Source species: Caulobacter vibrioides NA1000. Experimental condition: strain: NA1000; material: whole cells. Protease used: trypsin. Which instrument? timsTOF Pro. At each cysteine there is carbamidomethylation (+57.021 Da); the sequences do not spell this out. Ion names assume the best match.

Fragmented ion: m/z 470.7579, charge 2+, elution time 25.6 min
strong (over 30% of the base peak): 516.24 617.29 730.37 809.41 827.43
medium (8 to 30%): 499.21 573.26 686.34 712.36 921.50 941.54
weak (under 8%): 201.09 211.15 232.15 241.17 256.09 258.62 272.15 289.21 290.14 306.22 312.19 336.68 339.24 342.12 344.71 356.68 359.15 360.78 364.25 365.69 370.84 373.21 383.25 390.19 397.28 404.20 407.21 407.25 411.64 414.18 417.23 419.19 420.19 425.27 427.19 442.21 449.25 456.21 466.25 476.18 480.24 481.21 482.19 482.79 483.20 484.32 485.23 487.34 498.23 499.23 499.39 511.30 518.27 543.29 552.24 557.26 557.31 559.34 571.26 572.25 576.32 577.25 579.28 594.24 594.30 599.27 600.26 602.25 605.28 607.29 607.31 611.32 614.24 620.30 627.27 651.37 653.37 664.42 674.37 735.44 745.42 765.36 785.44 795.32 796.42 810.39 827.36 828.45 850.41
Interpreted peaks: {"b2": 211.15, "y2": 290.14, "b3-H2O": 306.22, "internal PLT": 312.19, "y6-H2O^2": 356.68, "y6^2": 365.69, "y3": 419.19, "b4": 425.27, "y4-H2O": 498.23, "y4-NH3": 499.21, "y4": 516.24, "y5-H2O": 599.27, "y5-NH3": 600.26, "y5": 617.29, "b6": 651.37, "y6-H2O": 712.36, "y6": 730.37, "y7-H2O": 809.41, "y7-NH3": 810.39, "y7": 827.43}
Leading candidate: LPLTPEDR (99%)
Chemical formula: C41H69N11O14 | Precursor error: -1.4 ppm | Share of listed intensity explained: 62% | Bond coverage: 6 of 7 | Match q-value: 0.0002 | From protein: Probable glycine dehydrogenase (decarboxylating) subunit 1 (gcvPA, B8H4V4) | Position in protein: 4-11 | Species: Caulobacter vibrioides | Observed mass: 939.501 Da | Cleavage: one end was not made by the enzyme | Stretches of unproven order: D7-R8